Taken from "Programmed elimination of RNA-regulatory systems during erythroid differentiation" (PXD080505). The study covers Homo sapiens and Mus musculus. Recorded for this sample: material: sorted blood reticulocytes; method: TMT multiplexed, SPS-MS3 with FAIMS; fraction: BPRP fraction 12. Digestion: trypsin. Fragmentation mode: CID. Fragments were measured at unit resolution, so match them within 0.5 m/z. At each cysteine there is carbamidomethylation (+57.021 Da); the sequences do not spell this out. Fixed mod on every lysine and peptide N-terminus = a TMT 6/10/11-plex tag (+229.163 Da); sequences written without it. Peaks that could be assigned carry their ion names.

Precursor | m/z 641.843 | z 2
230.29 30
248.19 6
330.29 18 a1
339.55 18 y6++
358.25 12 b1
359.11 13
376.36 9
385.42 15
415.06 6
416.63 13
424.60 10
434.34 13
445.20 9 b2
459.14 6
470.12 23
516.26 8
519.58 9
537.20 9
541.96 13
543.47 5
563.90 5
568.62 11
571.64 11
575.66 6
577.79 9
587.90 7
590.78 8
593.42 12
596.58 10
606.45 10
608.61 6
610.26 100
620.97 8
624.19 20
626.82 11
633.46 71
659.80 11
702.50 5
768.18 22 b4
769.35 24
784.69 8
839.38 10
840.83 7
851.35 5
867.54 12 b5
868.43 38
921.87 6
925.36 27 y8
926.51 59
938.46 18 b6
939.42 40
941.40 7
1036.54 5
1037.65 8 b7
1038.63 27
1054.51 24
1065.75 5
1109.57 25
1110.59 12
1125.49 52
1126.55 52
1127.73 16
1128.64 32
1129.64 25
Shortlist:
1) QSCYVAVAR (99%)
Modified residues: only the fixed ones; Chemical formula: C52[13C]4H92N15[15N]O16S; Monoisotopic mass: 1281.6702 Da; Explained intensity: 13%; Bond coverage: 7 of 8; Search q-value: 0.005; Measured neutral mass: 1281.671 Da; Cleavage: one end was not made by the enzyme; Residues the ladder does not order: A8-R9